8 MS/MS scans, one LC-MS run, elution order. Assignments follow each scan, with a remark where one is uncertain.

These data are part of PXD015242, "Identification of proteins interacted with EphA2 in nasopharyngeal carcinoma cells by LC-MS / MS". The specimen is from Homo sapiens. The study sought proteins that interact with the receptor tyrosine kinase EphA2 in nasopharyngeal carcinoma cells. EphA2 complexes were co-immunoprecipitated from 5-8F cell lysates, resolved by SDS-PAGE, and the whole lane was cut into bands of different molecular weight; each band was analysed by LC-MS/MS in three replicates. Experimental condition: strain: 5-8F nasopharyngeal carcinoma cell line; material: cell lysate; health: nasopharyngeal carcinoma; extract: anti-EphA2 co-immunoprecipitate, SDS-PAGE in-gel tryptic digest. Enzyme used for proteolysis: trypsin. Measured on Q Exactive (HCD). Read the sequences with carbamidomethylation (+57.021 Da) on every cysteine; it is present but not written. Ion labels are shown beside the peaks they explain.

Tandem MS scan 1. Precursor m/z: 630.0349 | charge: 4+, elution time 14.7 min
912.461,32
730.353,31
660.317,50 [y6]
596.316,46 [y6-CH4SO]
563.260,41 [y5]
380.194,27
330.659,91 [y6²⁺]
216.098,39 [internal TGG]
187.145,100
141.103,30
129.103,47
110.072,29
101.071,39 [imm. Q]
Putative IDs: {"KSEDGTPAEDGTPAATGGSQPPSM[Oxidation]GR": "uncertain"}

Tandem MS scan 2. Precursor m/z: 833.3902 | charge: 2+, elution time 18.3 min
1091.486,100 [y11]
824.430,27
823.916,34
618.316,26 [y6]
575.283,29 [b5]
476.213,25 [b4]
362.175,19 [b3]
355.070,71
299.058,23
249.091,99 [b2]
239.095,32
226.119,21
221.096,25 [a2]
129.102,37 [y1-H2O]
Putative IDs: {"M[Oxidation]TLNVGGETENNGVSK": "probable"}
Chemical formula: C66H112N20O28S
Backbone bonds with an ion: 5 of 15
Taxon: Homo sapiens

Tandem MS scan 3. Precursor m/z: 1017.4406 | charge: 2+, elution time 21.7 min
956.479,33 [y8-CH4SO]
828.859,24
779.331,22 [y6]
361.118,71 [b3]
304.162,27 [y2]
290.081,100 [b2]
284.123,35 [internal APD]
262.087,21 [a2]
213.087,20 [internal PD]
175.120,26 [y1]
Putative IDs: {"CEAPDANQQLQQAM[Oxidation]EER": "probable"}
Chemical formula: C79H128N26O33S2
Backbone bonds with an ion: 5 of 16
Taxon: Homo sapiens

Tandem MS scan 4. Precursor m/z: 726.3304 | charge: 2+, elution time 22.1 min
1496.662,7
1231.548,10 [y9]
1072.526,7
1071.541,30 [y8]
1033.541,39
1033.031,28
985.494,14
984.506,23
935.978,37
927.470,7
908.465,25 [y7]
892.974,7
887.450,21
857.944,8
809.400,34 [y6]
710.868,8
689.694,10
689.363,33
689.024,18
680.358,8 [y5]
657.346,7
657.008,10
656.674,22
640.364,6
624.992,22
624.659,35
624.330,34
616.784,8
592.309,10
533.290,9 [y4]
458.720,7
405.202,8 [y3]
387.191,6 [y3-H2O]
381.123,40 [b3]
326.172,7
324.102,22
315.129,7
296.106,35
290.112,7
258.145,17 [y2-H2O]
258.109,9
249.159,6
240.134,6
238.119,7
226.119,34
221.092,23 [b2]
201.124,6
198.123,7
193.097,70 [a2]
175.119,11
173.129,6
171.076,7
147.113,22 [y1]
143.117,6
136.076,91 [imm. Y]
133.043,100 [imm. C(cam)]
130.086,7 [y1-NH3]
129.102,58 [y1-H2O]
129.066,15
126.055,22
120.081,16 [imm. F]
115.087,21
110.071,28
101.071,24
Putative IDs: {"GYCYVEFKEEK": "secure"}
Chemical formula: C66H94N14O21S
Backbone bonds with an ion: 8 of 10
Taxon: Homo sapiens

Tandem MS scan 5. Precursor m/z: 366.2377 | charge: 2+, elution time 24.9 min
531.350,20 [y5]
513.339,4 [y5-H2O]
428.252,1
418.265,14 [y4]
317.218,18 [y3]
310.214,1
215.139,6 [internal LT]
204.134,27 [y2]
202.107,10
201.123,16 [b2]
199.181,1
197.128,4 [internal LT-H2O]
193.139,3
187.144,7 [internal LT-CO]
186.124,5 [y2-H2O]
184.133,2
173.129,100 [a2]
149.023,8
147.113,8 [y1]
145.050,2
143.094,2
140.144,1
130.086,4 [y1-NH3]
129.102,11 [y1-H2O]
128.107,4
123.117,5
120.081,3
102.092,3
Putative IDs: {"SLLTLGK": "secure"}
Chemical formula: C33H62N8O10
Backbone bonds with an ion: 5 of 6

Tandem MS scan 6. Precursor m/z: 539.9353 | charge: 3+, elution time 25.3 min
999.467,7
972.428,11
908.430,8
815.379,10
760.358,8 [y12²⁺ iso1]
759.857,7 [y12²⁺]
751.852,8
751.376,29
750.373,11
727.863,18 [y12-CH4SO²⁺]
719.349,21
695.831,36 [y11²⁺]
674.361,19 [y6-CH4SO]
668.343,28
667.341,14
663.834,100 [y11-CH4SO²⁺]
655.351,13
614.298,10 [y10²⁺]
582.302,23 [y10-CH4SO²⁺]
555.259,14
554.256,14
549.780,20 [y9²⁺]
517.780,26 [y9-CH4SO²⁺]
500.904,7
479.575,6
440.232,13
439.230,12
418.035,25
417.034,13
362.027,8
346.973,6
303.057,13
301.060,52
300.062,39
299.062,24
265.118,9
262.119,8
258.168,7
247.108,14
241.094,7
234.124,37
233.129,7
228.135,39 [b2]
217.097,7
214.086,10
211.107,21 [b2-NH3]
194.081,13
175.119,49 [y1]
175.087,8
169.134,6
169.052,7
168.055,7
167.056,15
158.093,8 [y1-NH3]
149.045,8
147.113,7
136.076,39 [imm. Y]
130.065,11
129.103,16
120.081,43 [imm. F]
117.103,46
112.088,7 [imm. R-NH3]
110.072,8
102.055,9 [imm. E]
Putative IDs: {"VQYEGFRPGM[Oxidation]YVR": "probable"}
Chemical formula: C73H108N20O20S
Backbone bonds with an ion: 5 of 12
Taxon: Homo sapiens

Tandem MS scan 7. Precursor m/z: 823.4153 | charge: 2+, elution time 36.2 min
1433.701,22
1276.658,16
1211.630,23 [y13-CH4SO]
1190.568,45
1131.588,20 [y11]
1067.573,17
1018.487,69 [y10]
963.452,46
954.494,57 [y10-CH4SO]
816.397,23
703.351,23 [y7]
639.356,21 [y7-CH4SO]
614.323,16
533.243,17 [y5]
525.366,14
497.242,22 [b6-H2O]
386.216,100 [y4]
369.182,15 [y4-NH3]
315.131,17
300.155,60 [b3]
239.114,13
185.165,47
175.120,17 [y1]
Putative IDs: {"ADIAGSISDLGLM[Oxidation]PGGR": "probable"}
Chemical formula: C68H116N20O25S
Backbone bonds with an ion: 7 of 16
Taxon: Homo sapiens

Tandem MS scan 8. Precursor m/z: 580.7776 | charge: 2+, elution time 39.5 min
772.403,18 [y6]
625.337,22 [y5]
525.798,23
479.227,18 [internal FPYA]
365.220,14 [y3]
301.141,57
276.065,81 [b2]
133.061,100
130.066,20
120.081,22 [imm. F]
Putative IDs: {"DCIFPYAFK": "secure"}
Chemical formula: C56H77N11O14S
Backbone bonds with an ion: 4 of 8
Taxon: Homo sapiens